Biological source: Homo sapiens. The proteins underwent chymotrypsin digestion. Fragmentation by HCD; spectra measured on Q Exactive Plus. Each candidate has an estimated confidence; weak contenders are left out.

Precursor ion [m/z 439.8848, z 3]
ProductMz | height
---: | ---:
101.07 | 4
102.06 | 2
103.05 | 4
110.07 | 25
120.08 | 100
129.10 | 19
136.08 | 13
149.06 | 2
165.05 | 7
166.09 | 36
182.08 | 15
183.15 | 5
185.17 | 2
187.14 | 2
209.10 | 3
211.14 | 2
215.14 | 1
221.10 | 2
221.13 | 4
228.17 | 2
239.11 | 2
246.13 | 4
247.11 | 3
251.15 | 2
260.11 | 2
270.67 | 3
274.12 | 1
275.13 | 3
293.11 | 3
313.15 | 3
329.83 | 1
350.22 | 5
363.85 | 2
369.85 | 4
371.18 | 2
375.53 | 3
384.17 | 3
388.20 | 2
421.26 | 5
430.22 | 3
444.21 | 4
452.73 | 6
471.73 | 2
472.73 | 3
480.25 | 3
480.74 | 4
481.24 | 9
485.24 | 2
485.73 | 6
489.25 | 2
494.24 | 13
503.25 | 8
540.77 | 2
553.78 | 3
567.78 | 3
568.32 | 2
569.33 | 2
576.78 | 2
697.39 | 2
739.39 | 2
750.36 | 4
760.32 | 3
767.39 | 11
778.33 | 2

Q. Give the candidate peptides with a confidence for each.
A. {"KVC(cam)IEHHTFF": 0.99}

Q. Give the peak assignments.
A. 102.06: imm. E, 110.07: imm. H, 120.08: imm. F, 166.09: y1, 211.14: b2-NH3, 221.10: HT-H2O internal, 228.17: b2, 239.11: HT internal, 246.13: C(cam)I-CO internal, 260.11: VC(cam) internal, 274.12: C(cam)I internal, 275.13: HH internal, 313.15: y2, 371.18: b3-NH3, 388.20: b3, 444.21: b7-NH3^2, 452.73: b7^2, 494.24: b8-H2O^2, 503.25: b8^2, 567.78: b9-H2O^2, 576.78: b9^2, 739.39: a6, 750.36: b6-NH3, 767.39: b6

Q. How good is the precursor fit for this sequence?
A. Error -0.8 ppm vs. calculated m/z 439.8851.

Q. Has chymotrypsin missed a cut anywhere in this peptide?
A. No cut occurred after F9, so the count is 1.

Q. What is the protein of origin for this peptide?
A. Band 4.1-like protein 1 (EPB41L1, Q9H4G0), residues 365 to 374.